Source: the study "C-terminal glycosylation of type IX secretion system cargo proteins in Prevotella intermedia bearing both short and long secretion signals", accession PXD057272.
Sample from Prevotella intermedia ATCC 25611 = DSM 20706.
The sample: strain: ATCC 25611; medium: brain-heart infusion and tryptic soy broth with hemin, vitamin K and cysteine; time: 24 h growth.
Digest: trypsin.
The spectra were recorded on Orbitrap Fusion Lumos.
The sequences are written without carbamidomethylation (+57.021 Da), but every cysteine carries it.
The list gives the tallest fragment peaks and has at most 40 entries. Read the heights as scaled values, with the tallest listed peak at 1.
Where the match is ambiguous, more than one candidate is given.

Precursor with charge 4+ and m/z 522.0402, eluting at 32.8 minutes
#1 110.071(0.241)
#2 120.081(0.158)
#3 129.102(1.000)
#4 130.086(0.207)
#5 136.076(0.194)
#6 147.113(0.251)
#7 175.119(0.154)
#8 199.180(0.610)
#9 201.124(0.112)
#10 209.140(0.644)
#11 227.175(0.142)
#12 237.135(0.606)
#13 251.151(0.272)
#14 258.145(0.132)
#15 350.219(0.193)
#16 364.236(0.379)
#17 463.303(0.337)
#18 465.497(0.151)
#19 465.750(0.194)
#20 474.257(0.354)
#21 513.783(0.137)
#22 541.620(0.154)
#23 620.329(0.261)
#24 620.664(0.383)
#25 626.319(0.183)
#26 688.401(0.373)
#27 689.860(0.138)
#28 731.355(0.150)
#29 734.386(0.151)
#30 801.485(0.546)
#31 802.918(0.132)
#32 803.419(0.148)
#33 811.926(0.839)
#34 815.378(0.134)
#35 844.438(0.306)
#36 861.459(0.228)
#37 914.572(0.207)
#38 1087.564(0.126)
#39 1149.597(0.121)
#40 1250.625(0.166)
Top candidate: LLHVPFKYDKLEQPTEK, 99%
Mass error: +0.5 ppm; Intensity explained: 81%; Backbone bonds with an ion: 10 of 16; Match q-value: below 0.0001; Stretches of unproven order: P5-F6, D9-K10, E12-Q13, P14-E16
Fragment matches:
* 110.071 = immonium H
* 120.081 = immonium F
* 129.102 = y1-H2O
* 130.086 = y1-NH3
* 136.076 = immonium Y
* 147.113 = y1
* 199.180 = a2
* 209.140 = HV-CO internal
* 227.175 = b2
* 237.135 = HV internal
* 251.151 = LH internal
* 258.145 = y2-H2O
* 350.219 = LHV internal
* 364.236 = b3
* 463.303 = b4
* 465.497 = y15(4+)
* 465.750 = y15(4+)+i
* 474.257 = y4
* 541.620 = y13(3+)
* 620.329 = y15(3+)
* 620.664 = y15(3+)+i
* 689.860 = y11(2+)
* 731.355 = y6
* 802.918 = y13-H2O(2+)
* 803.419 = y13-NH3(2+)
* 811.926 = y13(2+)
* 844.438 = y7
* 861.459 = y14(2+)
* 1087.564 = y9
* 1250.625 = y10